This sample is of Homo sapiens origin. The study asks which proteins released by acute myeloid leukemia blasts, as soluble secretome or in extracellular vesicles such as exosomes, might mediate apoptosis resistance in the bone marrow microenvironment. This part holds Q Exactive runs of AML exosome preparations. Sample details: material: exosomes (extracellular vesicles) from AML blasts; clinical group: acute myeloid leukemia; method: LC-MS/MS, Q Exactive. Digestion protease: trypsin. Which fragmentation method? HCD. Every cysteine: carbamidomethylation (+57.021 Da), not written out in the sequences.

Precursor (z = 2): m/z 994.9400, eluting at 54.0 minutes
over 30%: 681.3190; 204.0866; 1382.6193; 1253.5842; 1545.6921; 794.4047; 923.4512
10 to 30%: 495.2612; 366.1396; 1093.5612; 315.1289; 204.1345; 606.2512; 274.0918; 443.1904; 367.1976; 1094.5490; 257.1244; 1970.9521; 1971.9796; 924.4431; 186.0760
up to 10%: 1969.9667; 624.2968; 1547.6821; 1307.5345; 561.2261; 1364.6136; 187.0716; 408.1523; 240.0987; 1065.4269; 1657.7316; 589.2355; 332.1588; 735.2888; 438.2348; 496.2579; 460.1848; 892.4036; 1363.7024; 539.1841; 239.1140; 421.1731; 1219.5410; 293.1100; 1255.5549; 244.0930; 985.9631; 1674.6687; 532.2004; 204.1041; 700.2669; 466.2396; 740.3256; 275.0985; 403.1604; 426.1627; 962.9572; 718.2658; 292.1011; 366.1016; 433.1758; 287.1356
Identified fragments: {"204.1345": "y2", "367.1976": "y3", "438.2348": "y4", "495.2612": "y5", "624.2968": "y6", "681.3190": "y7", "794.4047": "y8", "923.4512": "y9", "1093.5612": "y11", "1253.5842": "y12", "1382.6193": "y13", "1545.6921": "y14", "187.0716": "b2", "315.1289": "b3", "443.1904": "b4", "606.2512": "b5", "735.2888": "b6", "1065.4269": "b9", "1307.5345": "b11", "1364.6136": "y13-H2O", "892.4036": "y16-H2O²⁺", "426.1627": "b4-NH3", "589.2355": "b5-NH3", "718.2658": "b6-NH3", "287.1356": "a3", "244.0930": "internal-DQ", "257.1244": "internal-QQ", "403.1604": "internal-QYE-H2O", "421.1731": "internal-QYE", "460.1848": "internal-ECVA"}
Peptide matches: {"ADQQYECVAEIGEGAYGK as its M+1 isotope": "90%"}
Elemental formula: C84H126N22O32S
Cleavages seen: 14 of 17
Residues whose order the peaks leave open: A1-D2, V8-A9, G17-K18